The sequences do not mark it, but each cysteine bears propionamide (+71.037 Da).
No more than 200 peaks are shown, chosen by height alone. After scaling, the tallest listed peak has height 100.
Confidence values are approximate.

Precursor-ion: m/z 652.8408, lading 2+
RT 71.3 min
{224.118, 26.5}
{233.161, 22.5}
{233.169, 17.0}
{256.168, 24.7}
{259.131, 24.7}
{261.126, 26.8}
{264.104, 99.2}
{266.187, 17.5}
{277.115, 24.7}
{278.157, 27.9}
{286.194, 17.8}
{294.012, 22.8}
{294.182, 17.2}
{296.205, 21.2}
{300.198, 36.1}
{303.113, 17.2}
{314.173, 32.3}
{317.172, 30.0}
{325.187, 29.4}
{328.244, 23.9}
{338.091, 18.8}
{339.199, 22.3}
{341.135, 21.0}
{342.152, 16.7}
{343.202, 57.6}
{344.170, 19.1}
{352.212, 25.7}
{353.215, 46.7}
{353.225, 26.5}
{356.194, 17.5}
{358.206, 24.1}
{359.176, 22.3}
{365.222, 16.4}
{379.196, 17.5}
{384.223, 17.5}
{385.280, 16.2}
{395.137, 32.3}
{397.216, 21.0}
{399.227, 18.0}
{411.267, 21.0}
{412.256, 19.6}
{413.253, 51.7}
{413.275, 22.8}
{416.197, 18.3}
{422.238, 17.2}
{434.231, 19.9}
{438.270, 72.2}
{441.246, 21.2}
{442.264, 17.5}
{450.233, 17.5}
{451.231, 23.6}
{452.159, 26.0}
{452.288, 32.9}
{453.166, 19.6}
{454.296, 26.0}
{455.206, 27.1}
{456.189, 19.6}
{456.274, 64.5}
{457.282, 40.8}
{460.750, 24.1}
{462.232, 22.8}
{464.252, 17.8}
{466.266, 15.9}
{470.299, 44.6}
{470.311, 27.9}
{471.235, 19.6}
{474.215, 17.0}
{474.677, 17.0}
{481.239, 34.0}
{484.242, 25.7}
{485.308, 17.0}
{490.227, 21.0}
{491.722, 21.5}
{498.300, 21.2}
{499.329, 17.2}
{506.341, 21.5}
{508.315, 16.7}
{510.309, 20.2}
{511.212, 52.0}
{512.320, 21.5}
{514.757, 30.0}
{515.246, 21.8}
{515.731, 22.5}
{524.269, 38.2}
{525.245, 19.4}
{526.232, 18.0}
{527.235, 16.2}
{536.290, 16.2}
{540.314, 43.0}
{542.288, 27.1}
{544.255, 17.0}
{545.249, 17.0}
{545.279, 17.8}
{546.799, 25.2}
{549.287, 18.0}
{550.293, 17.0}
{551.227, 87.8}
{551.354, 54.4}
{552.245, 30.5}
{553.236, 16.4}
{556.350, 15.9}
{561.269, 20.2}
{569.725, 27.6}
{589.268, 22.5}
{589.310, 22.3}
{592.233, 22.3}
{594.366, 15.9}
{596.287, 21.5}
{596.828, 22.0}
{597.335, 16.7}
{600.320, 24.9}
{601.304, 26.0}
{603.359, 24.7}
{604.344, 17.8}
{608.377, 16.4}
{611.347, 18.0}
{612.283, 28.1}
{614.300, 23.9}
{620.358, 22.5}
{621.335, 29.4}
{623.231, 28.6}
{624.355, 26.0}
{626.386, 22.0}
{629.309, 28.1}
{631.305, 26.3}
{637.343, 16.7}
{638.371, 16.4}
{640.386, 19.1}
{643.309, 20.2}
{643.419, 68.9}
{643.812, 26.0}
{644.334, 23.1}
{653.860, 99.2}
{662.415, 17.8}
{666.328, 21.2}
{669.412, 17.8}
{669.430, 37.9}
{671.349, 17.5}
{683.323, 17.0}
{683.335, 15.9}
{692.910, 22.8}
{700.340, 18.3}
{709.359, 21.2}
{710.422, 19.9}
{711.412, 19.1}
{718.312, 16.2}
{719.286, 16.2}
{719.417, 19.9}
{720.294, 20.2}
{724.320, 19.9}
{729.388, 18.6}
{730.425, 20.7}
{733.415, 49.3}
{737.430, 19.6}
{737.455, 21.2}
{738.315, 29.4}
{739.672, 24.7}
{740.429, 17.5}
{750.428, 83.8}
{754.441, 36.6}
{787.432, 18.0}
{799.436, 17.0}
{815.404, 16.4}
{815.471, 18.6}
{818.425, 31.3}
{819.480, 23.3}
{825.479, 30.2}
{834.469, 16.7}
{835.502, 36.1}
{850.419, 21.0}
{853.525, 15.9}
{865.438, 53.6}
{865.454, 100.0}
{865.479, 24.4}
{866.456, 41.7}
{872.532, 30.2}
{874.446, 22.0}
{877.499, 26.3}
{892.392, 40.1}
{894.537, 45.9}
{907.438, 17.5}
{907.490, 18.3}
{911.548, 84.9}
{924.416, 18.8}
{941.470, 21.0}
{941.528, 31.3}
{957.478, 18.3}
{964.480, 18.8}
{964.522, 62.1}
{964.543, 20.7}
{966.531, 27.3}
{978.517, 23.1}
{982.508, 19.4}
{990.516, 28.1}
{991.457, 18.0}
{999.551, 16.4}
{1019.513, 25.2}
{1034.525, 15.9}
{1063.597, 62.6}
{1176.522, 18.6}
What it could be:
#1 ITVVGVGQVGMAC [99%]
PTMs: only the fixed ones
Bond coverage: 8 of 12
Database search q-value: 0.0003
Measured neutral mass: 1303.667 Da
Specificity: one end was not made by the enzyme
Order taken from the database: I1-V3, V6-G7, A12-C13
Annotated peaks:
264.104  y2
385.280  a4
395.137  y3
413.275  b4
452.159  y4
452.288  b5-H2O
470.299  b5
551.227  y5
551.354  b6-H2O
608.377  b7-H2O
626.386  b7
644.334  p-NH3²⁺
719.286  y7-NH3
737.430  b8-NH3
754.441  b8
835.502  b9-H2O
853.525  b9
892.392  y9
991.457  y10

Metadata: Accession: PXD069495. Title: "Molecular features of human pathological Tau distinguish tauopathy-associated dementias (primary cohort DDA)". The origin of the sample is Homo sapiens. Cortex homogenised, sarkosyl-insoluble fraction isolated by ultracentrifugation, FASP trypsin digestion with acrylamide alkylation, C18 desalting; nanoElute C18 90 min gradient on timsTOF Pro in DDA-PASEF mode. Proteolysis was carried out with trypsin. Mass spectrometer used: timsTOF Pro.